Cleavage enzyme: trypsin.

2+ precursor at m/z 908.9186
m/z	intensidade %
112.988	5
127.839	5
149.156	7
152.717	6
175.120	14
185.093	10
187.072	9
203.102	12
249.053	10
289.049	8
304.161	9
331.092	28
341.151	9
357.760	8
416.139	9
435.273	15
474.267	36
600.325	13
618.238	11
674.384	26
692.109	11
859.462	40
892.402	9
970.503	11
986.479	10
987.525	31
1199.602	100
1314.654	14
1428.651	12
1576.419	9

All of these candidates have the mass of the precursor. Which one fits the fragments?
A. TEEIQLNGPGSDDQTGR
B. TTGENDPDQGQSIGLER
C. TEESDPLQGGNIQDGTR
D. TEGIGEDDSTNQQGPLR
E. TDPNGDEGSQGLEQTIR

B.

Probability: 0.99
Annotated peaks: [(175.120, "y1+"), (304.161, "y2+"), (474.267, "y4+"), (674.384, "y6+"), (859.462, "y8+"), (987.525, "y9+"), (1199.602, "y11+"), (1428.651, "y13+"), (203.102, "b2+"), (618.238, "b6+"), (970.503, "y9-NH3+"), (185.093, "b2-H2O+"), (187.072, "internal GE"), (416.139, "internal GEND")]